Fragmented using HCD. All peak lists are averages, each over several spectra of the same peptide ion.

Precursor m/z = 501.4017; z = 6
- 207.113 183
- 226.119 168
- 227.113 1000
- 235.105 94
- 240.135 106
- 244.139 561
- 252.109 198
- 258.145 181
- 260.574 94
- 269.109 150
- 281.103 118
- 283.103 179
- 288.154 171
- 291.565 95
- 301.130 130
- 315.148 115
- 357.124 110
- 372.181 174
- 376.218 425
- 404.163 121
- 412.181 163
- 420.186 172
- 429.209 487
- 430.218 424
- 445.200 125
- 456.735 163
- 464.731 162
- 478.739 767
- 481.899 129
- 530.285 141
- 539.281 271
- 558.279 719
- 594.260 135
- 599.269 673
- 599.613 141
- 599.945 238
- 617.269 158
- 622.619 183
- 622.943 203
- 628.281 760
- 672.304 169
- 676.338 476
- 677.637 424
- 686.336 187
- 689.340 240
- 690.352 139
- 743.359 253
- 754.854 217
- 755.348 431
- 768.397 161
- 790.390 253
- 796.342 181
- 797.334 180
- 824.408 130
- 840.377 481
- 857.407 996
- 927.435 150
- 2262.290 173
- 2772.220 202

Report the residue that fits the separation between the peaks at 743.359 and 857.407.
Gap: 114.048 | Match: asparagine (N) | Residue mass: 114.043

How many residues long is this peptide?
It contains 25 residues.

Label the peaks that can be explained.
376.218: y3; 539.281: y4; 676.338: y5; 226.119: y5^3; 790.390: y6; 927.435: y7; 689.340: y11^2; 244.139: b2; 430.218: b3; 558.279: b4; 686.336: b5; 743.359: b6; 372.181: b6^2; 857.407: b7; 429.209: b7^2; 478.739: b8^2; 258.145: y2-NH3; 227.113: b2-NH3; 840.377: b7-NH3; 530.285: a4; 207.113: internal FS-CO; 235.105: internal FS; 252.109: internal HN; 301.130: internal HY; 315.148: internal WQ

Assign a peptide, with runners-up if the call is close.
SRWQQGNVFSCSVM[Oxidation]HEALHNHYTQK (fairly confident)

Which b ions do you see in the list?
b2, b3, b4, b5, b6, b7 and b8.

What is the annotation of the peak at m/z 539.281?
Ion: y4. m/z: 539.281. Corresponds to the last 4 residues (YTQK), charge 1+.

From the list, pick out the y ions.
y3, y4, y5, y6, y7 and y11.